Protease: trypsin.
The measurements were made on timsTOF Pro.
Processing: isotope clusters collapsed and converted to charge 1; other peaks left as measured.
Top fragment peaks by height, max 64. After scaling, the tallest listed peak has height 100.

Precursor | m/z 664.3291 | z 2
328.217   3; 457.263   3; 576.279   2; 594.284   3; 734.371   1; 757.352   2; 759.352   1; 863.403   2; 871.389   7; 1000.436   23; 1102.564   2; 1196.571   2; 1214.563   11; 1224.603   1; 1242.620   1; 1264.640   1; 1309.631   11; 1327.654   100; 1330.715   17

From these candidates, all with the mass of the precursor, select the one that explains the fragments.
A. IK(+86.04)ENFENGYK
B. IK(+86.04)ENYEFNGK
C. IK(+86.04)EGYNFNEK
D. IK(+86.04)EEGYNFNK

Choice B, IK(+86.04)ENYEFNGK.

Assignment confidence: 90%
Peak annotations: prec = 1327.654; y8 = 1000.436; y9 = 1214.563; y7 = 871.389; b3 = 457.263; b2 = 328.217; y5 = 594.284; b6 = 863.403; y6 = 757.352; y9-H2O = 1196.571; y5-H2O = 576.279; b5 = 734.371